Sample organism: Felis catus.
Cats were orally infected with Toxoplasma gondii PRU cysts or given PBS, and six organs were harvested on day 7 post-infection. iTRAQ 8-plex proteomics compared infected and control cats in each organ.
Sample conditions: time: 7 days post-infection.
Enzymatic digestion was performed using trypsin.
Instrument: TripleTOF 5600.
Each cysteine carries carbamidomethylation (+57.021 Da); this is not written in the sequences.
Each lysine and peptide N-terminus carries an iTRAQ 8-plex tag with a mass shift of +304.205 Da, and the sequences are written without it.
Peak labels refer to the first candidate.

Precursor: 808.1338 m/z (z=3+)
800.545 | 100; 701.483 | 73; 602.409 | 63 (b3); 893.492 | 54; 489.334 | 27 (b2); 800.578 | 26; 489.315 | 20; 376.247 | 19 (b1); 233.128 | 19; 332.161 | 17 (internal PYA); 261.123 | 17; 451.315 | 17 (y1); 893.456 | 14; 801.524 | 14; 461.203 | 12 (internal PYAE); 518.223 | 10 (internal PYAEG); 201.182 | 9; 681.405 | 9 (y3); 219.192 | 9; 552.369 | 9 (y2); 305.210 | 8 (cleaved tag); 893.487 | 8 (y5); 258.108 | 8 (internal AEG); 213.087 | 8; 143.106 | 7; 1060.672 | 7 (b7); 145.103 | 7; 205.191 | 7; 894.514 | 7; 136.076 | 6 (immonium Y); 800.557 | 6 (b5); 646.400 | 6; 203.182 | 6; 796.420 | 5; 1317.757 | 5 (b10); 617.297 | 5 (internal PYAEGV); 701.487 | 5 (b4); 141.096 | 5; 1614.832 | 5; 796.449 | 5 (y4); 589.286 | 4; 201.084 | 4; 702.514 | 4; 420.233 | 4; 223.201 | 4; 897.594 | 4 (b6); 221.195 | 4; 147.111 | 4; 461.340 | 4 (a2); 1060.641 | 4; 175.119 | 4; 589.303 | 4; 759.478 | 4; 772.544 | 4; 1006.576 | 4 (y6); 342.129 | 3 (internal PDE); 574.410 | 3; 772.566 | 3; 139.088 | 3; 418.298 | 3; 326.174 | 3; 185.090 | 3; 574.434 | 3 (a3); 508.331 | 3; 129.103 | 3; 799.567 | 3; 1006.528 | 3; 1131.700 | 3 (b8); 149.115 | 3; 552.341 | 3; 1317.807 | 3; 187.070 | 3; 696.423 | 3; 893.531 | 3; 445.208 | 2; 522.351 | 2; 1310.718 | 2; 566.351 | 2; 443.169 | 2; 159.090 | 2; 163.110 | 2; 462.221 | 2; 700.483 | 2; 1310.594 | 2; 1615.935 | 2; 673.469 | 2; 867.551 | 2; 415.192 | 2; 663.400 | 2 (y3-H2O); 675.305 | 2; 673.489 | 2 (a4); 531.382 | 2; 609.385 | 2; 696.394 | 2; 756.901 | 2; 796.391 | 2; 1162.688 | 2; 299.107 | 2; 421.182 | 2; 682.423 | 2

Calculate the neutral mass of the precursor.
2421.380 Da, calculated as (m/z − 1.00728) × 3.

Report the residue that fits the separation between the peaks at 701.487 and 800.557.
The separation is 99.070, consistent with valine (V) at residue mass 99.068.

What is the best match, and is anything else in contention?
ALIVVPYAEGVIPDETK, probability 99%